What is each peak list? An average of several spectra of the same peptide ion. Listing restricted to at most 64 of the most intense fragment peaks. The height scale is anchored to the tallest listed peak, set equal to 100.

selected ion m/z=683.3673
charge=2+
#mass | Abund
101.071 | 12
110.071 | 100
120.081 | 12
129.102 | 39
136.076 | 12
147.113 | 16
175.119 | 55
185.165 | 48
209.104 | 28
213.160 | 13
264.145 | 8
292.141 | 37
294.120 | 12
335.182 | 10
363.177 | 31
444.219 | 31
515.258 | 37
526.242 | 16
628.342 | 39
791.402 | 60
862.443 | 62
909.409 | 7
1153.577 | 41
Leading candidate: VLPGHAYIAPGDR (prob. 99%)
PTMs: none; Calculated mass: 1364.7201 Da; Cleavages seen: 7 of 12; Source protein: Protein-glutamate methylesterase/protein-glutamine glutaminase (cheB, P07330); Position in protein: 220-232; Species: Escherichia coli; Order not shown by the fragments: V1-L2, P3-H5, P10-D12
Peak assignments: 110.071 is Imm-H, 136.076 is Imm-Y, 175.119 is y1, 185.165 is a2, 209.104 is int HA, 213.160 is b2, 292.141 is int PGH, 363.177 is int PGHA, 444.219 is y4, 515.258 is y5, 526.242 is int PGHAY, 628.342 is y6, 791.402 is y7, 862.443 is y8, 1153.577 is y11

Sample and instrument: The analysed material came from Escherichia coli. MS2 fragmentation method: HCD.